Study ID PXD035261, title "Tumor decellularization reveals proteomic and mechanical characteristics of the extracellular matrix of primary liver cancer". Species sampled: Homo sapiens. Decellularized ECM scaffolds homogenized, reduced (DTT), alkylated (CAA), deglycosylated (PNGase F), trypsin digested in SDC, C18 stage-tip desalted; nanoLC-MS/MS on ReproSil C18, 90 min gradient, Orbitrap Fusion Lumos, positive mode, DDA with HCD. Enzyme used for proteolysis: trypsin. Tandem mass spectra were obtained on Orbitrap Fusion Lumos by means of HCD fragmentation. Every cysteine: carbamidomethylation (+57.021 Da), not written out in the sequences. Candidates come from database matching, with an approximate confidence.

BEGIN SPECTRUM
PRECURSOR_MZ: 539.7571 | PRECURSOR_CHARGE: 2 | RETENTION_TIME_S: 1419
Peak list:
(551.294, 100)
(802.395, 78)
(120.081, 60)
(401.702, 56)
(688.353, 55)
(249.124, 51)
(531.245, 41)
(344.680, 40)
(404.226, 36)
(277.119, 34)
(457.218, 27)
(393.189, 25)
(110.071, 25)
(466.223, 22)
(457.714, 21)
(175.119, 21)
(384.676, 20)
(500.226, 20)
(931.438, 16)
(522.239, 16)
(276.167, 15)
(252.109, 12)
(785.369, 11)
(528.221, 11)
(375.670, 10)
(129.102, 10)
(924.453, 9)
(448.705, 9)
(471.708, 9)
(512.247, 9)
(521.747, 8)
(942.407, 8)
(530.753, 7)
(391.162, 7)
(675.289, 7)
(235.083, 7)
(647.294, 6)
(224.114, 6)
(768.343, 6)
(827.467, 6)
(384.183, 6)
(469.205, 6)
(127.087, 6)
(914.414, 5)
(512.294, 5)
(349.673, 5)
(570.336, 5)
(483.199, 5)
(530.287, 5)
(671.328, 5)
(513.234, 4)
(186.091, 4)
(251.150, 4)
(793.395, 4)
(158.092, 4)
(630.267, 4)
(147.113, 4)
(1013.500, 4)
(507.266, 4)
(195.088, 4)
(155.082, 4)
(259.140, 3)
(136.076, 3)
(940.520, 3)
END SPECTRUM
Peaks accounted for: 110.071 = H immonium; 120.081 = F immonium; 158.092 = y1-NH3; 175.119 = y1; 224.114 = internal-NH-CO; 249.124 = a2; 252.109 = internal-NH; 259.140 = y2-NH3; 276.167 = y2; 277.119 = b2; 344.680 = y5++; 391.162 = b3; 393.189 = y6-NH3++; 401.702 = y6++; 404.226 = y3; 457.218 = y7-H2O++; 457.714 = y7-NH3++; 466.223 = y7++; 500.226 = a4; 528.221 = b4; 530.753 = parent-H2O++; 531.245 = parent-NH3++; 551.294 = y4; 647.294 = a5; 671.328 = y5-NH3; 675.289 = b5; 688.353 = y5; 785.369 = y6-NH3; 802.395 = y6; 914.414 = y7-NH3; 931.438 = y7
Putative peptide: FENHFQTR (99%)
Modified residues: none | Calculated mass: 1077.4992 Da | Mass error: +0.4 ppm | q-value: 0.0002 | Organism: Homo sapiens